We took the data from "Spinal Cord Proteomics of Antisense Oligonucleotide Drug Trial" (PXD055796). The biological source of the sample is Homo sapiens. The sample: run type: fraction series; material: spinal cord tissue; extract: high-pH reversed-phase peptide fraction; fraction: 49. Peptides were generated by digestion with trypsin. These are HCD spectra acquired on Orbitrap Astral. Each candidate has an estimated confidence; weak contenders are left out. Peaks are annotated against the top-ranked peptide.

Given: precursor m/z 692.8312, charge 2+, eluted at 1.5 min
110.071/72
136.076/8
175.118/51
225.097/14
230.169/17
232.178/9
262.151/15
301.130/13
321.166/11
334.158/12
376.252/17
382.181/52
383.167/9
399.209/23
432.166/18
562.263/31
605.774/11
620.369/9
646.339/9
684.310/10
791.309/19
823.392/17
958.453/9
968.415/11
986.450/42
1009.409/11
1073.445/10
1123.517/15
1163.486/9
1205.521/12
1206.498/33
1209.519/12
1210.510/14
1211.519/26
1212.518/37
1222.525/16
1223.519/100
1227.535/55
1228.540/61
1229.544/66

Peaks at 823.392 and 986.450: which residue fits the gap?
Here the gap is 163.058, a match for tyrosine (Y) with its residue mass of 163.063.

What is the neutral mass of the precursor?
Neutral mass: 1383.648 Da; formula: (m/z − 1.00728) × 2.

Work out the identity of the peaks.
immonium H (110.071) | y3-NH3 (382.181) | y1 (175.118) | b6 (986.450) | y4 (562.263) | y3 (399.209) | y6-NH3 (791.309) | internal MYH (432.166) | b1 (376.252) | b5 (823.392) | b7 (1123.517) | y2 (262.151) | b8++ (605.774) | y8 (1009.409) | parent-NH3++ (684.310) | a6 (958.453) | immonium Y (136.076)

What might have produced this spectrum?
1. [+304.2071]-ASNDMYHSR | 99%

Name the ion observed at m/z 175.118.
m/z 175.118 corresponds to y1, i.e. the last residue (R), charge 1+.